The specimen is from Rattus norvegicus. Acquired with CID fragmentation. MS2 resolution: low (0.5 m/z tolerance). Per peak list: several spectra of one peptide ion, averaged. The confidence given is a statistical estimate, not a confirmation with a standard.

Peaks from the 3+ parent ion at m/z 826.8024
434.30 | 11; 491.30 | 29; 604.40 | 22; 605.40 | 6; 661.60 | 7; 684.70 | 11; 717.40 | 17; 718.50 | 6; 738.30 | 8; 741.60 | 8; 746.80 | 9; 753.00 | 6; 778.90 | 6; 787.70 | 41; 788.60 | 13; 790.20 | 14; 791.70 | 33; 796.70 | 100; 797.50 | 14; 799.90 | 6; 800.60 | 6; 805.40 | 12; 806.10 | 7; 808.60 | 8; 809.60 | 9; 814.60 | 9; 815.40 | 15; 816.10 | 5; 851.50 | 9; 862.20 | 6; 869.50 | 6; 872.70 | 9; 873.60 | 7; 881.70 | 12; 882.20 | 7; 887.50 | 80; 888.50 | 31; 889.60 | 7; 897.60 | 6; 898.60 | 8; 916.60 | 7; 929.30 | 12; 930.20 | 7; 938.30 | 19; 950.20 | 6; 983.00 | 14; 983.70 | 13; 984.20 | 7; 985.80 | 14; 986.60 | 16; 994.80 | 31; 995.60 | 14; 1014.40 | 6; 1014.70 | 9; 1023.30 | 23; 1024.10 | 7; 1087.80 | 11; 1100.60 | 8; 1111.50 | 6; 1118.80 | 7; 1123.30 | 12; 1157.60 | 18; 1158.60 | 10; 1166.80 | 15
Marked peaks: b16 2+ at 796.70 | y9 at 887.50 | b16-H2O 2+ at 787.70 | b20 2+ at 994.80 | y9 M+1 at 888.50 | y5 at 491.30 | b21 2+ at 1023.30 | y6 at 604.40 | b19 2+ at 938.30 | y12 or b24-H2O 2+ at 1157.60 | y7 at 717.40 | y10 at 986.60 | b24 2+ at 1166.80 | y20 2+ at 983.00 | b20-H2O 2+ at 985.80 | b23 2+ at 1123.30 | y16 2+ at 805.40 | b18 2+ at 881.70 | y14 2+ at 684.70 | y4 at 434.30 | b22 2+ at 1087.80 | b18-H2O 2+ at 872.70 | b9-H2O at 851.50 | y15 2+ at 741.60 | y11 at 1100.60 | y23 2+ at 1118.80 | b13 2+ at 661.60 | y17 2+ at 862.20 | b11 at 1111.50 | y6 M+1 at 605.40 | y7 M+1 at 718.50 | y18 2+ at 897.60
Assignment: ELTGLGNALKNPLGNVGLLIGEASK
Probability: 99%
Modified residues: none | Share of listed intensity explained: 67% | Bonds covered: 18 of 24 | Species: Rattus norvegicus | Order not fixed by the main ion series: E1-L2, T3-L5, G6-N7, P12-L13, G17-L18